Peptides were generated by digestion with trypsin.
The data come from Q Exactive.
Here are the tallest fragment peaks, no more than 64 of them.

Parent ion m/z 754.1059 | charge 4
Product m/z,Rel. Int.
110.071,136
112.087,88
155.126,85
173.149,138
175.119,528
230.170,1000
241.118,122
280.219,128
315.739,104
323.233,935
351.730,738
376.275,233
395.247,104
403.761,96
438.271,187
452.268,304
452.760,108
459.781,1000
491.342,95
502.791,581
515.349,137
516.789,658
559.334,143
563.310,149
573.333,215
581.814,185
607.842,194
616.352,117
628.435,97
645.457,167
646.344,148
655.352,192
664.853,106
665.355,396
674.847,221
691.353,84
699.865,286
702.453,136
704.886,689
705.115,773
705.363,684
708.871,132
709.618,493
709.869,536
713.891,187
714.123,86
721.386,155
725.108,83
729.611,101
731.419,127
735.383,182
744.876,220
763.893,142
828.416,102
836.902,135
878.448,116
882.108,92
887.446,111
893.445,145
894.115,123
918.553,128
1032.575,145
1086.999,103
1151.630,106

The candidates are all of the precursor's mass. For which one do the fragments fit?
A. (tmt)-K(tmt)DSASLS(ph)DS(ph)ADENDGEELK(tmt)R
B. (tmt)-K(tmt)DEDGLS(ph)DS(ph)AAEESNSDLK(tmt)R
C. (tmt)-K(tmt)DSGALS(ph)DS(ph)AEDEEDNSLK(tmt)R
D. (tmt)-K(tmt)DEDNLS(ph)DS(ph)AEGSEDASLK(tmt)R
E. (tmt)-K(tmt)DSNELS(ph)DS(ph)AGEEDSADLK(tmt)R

Selected: E, (tmt)-K(tmt)DSNELS(ph)DS(ph)AGEEDSADLK(tmt)R. The counts of b and y ions that match are 7 for A, 5 for B, 6 for C, 7 for D and 15 for E.

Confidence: 99%
Interpreted peaks: 175.119 y1; 645.457 y3; 323.233 y3 2+; 918.553 y6; 459.781 y6 2+; 581.814 y8 2+; 646.344 y9 2+; 674.847 y10 2+; 702.453 b2; 351.730 b2 2+; 395.247 b3 2+; 452.268 b4 2+; 1032.575 b5; 516.789 b5 2+; 573.333 b6 2+; 515.349 y2-NH3; 628.435 y3-NH3; 744.876 y12-H3PO4 2+; 607.842 b7-H3PO4 2+; 665.355 b8-H3PO4 2+; 729.611 precursor-H3PO4 4+; 112.087 immonium R-NH3; 230.170 tag ion